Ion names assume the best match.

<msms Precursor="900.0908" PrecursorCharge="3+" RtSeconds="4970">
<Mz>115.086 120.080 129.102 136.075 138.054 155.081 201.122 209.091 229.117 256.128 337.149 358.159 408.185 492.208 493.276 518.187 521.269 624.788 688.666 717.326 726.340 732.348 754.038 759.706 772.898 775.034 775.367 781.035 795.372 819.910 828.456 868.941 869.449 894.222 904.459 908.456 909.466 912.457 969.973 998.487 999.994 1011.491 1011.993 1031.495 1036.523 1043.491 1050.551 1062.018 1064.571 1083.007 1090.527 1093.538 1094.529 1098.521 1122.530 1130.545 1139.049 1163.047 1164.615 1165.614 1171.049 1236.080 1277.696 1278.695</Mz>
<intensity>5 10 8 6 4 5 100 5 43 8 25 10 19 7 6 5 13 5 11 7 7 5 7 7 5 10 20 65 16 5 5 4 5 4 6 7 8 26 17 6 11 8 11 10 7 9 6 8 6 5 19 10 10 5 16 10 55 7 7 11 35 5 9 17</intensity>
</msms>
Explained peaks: 492.208 = y4, 795.372 = y6 +FR, 908.456 = y7 +I, 1036.523 = y8 +Q, 1093.538 = y9 +G, 868.941 = y15^2+, 912.457 = y16^2+ +S, 969.973 = y17^2+ +D, 1043.491 = y18^2+ +M[+15.9949], 1122.530 = y20^2+ +GT, 1171.049 = y21^2+ +P, 781.035 = y21^3+, 229.117 = b2 +DL, 358.159 = b3 +E, 732.348 = y13-18^2+, 1011.491 = y18-64^2+, 1090.527 = y20-64^2+, 1139.049 = y21-64^2+, 201.122 = a2, 256.128 = internal PGT, 518.187 = internal PGTM[+15.9949]D, 120.080 = imm. F, 869.449 = y15^2+ M+1, 1011.993 = y18-64^2+ M+1
Best match: DLEPGTM[+15.9949]DSVRSGPFGQIFRPDNF
Est. probability: 70%
Runners-up: DLEPGTM[+15.9949]DSVRSGPFGQLFRPDNF, probability 25%
Leucine and isoleucine cannot be told apart here.
Measured neutral mass: 2697.251 Da

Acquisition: The sample material stems from Homo sapiens. No enzymatic digestion preceded the measurement of these peptides. Mass spectrometer LTQ Orbitrap, fragmentation HCD.